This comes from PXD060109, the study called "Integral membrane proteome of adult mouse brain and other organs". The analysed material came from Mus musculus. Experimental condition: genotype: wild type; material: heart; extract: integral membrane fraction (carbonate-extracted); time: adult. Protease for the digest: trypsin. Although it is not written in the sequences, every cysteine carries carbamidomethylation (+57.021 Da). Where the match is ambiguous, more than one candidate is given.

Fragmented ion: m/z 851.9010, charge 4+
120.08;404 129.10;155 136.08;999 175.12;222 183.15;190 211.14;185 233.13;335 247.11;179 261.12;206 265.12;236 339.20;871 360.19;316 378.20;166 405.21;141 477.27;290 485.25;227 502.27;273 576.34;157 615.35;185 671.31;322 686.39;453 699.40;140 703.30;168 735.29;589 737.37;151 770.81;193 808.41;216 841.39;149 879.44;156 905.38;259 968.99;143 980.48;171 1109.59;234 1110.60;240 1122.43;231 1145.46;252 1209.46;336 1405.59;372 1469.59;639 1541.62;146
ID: YTIVVSATASDAAPLQYLAPYSGCSM(ox)GEYFR (probable)
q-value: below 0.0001
Protein: ATP synthase F(1) complex subunit alpha, mitochondrial (Atp5f1a, Q03265)
Location: 271-301
Precursor neutral mass: 3403.575 Da
Order taken from the database: Y1-T2, S6-L18, P20-Y21, G23-C24, S25-M26, G27-E28, Y29-F30
Peak assignments:
175.12 → y1
485.25 → y3
671.31 → y5
905.38 → y7
1122.43 → y9
1209.46 → y10
1469.59 → y12
735.29 → y12++
770.81 → y13++
265.12 → b2
378.20 → b3
477.27 → b4
576.34 → b5
1145.46 → y10-CH4SO
1405.59 → y12-CH4SO
703.30 → y12-CH4SO++
247.11 → b2-H2O
360.19 → b3-H2O
183.15 → int(PL-CO)
211.14 → int(PL)
233.13 → int(PY-CO)
261.12 → int(PY)
339.20 → int(PLQ)
405.21 → int(LQY)
502.27 → int(PLQY)
686.39 → int(PLQYLA)
120.08 → Imm-F
136.08 → Imm-Y